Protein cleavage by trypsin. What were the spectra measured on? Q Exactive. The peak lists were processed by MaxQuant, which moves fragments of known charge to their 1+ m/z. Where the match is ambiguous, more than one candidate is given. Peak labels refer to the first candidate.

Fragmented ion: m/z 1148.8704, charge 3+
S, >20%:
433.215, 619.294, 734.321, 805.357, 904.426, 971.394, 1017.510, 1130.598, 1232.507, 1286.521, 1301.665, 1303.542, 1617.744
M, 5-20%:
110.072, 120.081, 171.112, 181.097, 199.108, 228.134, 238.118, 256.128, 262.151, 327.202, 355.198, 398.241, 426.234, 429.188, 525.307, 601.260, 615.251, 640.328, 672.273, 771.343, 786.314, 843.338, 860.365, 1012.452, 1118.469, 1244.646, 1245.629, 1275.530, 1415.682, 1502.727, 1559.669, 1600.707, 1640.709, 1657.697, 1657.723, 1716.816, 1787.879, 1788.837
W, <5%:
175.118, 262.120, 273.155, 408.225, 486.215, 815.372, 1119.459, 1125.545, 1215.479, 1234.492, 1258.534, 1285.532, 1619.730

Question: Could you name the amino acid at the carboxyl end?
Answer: The residue is arginine (R).

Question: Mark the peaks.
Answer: 175.12 y1 +R | 262.15 y2 +S | 433.22 y4 +GN | 619.29 y5 +W | 734.32 y6 +D | 805.36 y7 +A | 904.43 y8 +V | 1017.51 y9 +I | 1130.60 y10 +I | 1244.65 y11 +N | 1301.67 y12 +G | 1502.73 y14 +SN | 1716.82 y16 +VD | 1787.88 y17 +A | 429.19 b4 | 615.25 b6 +GE | 672.27 b7 +G | 786.31 b8 +N | 843.34 b9 +G | 971.39 b10 +Q | 1118.47 b11 +F | 1232.51 b12 +N | 1303.54 b13 +A | 1657.72 b17 | 1215.48 b12-NH3 | 1285.53 b13-H2O | 1286.52 b13-NH3 | 1640.71 b17-NH3 | 171.11 int VA | 181.10 int PT-H2O | 199.11 int PT | 228.13 int NI | 238.12 int PTG-H2O | 256.13 int PTG | 262.12 int FN | 327.20 int GVAV | 355.20 int PTGV | 398.24 int GNII | 426.23 int PTGVA | 525.31 int PTGVAV | 110.07 H immonium | 120.08 F immonium

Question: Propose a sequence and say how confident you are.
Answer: FGSHGEGNGQFNAPTGVAVDSNGNIIVADWGNSR
How sure: very high

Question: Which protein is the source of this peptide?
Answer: Tripartite motif-containing protein 3 (TRIM3, O75382), residues 659 to 692.

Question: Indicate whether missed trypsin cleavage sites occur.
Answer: Count: 0.

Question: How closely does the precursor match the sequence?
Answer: Calculated m/z: 1148.8699; error: +0.4 ppm.